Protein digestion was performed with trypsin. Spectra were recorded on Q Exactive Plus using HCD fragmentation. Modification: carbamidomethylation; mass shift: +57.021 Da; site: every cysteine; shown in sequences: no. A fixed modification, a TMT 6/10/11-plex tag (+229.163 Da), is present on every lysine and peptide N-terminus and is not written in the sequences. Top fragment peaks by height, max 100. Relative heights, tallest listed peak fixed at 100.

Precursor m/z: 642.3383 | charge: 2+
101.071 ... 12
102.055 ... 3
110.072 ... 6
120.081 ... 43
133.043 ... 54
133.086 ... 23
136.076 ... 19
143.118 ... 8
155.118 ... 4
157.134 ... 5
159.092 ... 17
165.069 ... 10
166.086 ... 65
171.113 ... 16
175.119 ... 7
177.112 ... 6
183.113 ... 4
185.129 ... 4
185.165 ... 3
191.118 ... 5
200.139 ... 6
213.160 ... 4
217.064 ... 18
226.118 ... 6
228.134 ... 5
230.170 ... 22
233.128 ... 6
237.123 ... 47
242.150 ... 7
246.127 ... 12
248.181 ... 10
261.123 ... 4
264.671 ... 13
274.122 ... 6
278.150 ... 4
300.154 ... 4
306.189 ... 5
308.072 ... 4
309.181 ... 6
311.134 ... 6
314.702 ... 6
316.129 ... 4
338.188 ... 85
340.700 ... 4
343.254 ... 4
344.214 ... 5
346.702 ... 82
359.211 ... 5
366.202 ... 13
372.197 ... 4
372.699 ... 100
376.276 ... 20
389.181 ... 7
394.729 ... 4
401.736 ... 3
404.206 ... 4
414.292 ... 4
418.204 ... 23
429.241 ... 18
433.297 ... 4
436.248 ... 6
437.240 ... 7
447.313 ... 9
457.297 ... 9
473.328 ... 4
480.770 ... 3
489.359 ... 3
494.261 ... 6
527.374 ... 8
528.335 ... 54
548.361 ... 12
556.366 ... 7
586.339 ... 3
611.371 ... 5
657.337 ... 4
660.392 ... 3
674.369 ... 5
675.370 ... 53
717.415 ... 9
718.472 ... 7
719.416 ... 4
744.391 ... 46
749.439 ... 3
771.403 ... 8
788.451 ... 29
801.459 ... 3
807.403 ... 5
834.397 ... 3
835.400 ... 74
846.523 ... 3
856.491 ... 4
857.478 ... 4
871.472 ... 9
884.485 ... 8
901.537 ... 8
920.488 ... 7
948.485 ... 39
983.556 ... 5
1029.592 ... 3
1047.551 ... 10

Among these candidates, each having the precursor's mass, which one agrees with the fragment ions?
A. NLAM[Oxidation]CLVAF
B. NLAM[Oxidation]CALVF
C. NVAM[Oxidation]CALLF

Selected: A, NLAM[Oxidation]CLVAF.

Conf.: very strong, 99%
Peak labels: 835.400 b5+ | 166.086 y1+ | 133.043 imm. C(cam) | 528.335 b3+ | 675.370 b4+ | 237.123 y2+ | 120.081 imm. F | 948.485 b6+ | 230.170 intact tag | 1047.551 b7+ | 457.297 b2+ | 884.485 b6-CH4SO+ | 771.403 b5-CH4SO+ | 920.488 a6+ | 983.556 b7-CH4SO+ | 807.403 a5+ | 344.214 b1+ | 611.371 b4-CH4SO+